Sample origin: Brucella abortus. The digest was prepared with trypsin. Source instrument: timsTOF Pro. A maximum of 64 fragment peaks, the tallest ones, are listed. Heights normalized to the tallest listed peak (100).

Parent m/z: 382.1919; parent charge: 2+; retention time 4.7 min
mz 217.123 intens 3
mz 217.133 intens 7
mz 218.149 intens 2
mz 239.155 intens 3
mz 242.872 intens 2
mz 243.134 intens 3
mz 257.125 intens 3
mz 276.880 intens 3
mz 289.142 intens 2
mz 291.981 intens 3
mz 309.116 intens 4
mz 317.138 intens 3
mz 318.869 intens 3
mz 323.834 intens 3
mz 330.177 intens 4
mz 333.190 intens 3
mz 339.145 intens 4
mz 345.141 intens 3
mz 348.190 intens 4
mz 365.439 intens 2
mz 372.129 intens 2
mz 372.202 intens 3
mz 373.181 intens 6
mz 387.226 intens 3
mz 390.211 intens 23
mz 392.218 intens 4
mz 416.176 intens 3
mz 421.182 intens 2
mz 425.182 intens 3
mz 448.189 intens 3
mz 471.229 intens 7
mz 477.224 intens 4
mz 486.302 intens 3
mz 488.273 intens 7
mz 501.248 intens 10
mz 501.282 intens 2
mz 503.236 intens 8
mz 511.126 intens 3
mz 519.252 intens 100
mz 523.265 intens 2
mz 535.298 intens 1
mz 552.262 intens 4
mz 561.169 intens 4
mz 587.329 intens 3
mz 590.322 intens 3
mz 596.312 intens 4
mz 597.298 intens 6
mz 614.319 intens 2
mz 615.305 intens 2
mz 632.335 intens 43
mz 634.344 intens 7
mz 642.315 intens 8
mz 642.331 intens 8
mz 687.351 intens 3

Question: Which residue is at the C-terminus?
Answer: Arginine, written R.

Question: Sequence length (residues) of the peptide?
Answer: It has 7 residues.

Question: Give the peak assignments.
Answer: 333.190 = y3 +SAR, 390.211 = y4 +G, 519.252 = y5 +E, 632.335 = y6 +I, 372.202 = y4-H2O, 501.248 = y5-H2O, 614.319 = y6-H2O, 615.305 = y6-NH3, 217.133 = a2, 373.181 = precursor-H2O²⁺, 243.134 = int IE, 345.141 = int EGSA

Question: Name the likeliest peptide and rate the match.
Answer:
* MIEGSAR - 99%

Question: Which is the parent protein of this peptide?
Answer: Large ribosomal subunit protein uL11 (rplK, Q57CP4), residues 128 to 134.

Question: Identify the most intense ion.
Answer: m/z: 519.252 | Ion: y5 | Description: the last 5 residues (EGSAR), charge 1+